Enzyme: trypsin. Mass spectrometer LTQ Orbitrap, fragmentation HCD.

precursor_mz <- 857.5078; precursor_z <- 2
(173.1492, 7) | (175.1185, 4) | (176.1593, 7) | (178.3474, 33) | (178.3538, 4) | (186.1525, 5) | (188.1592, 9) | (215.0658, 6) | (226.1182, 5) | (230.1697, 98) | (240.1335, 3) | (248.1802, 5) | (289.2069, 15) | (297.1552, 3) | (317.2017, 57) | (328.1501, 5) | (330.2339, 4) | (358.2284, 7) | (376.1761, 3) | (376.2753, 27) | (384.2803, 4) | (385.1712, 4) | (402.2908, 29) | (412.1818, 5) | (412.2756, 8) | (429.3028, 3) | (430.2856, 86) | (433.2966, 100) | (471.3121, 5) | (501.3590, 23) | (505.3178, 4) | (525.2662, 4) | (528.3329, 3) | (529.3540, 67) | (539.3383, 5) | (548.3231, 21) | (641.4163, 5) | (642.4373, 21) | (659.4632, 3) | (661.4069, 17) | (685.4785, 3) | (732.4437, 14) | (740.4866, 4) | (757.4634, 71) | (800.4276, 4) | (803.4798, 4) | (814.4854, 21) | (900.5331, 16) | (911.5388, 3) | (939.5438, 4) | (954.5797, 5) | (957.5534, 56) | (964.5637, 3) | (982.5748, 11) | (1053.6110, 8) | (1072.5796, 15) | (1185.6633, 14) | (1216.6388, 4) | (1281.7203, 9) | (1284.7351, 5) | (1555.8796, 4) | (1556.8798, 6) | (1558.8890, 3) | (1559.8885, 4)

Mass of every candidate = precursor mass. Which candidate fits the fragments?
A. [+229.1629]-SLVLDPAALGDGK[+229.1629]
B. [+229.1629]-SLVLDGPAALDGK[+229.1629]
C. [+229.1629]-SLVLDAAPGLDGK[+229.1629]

Choose B, [+229.1629]-SLVLDGPAALDGK[+229.1629]. Matched b and y ions by option: 13 for A, 21 for B and 15 for C.

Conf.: near certain, 99%
Annotation:
226.1182 → internal GPA
230.1697 → intact tag
240.1335 → internal PAA
289.2069 → a_1
297.1552 → internal GPAA
317.2017 → b_1
376.2753 → y_1
402.2908 → a_2
412.2756 → b_2-H2O
430.2856 → b_2
433.2966 → y_2
501.3590 → a_3
525.2662 → internal PAALDG
529.3540 → b_3
548.3231 → y_3
642.4373 → b_4
661.4069 → y_4
732.4437 → y_5
757.4634 → b_5
803.4798 → y_6
814.4854 → b_6
900.5331 → y_7
911.5388 → b_7
939.5438 → y_8-H2O
954.5797 → a_8
957.5534 → y_8
964.5637 → b_8-H2O
982.5748 → b_8
1053.6110 → b_9
1072.5796 → y_9
1185.6633 → y_10
1281.7203 → b_11
1284.7351 → y_11